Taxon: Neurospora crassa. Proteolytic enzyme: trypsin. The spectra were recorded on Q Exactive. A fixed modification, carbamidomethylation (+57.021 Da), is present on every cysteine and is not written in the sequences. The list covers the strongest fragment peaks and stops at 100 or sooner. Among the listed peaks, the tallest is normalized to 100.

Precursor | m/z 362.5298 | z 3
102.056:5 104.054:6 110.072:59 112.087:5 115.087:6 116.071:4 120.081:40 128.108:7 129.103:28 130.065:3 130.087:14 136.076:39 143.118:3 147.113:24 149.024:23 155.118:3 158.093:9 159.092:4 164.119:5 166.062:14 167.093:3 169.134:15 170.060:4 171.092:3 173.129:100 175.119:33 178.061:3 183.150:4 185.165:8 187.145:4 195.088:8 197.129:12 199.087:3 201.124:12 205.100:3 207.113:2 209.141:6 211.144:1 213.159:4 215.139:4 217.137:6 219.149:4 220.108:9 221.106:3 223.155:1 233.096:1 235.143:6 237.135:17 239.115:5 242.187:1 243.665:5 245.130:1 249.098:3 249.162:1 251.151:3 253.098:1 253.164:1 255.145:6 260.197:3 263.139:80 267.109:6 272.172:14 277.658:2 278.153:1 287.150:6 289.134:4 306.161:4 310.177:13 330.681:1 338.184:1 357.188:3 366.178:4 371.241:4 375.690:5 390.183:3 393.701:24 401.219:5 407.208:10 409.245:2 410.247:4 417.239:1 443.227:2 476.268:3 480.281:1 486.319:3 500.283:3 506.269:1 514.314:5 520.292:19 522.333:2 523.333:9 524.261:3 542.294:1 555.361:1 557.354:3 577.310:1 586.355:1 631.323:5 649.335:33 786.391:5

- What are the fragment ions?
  {"y1": 175.12, "y2": 306.16, "y3": 407.21, "y4": 520.29, "y5": 649.34, "y6": 786.39, "y6^2": 393.70, "b2": 201.12, "y1-17": 158.09, "y2-17": 289.13, "y3-17": 390.18, "y5-18": 631.32, "a2": 173.13, "int VHE": 366.18, "Imm-E": 102.06, "Imm-M": 104.05, "Imm-H": 110.07, "Imm-R-17": 112.09}

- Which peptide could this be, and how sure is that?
  SLVHEITMR
Confidence: very strong

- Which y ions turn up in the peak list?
  y1, y2, y3, y4, y5 and y6.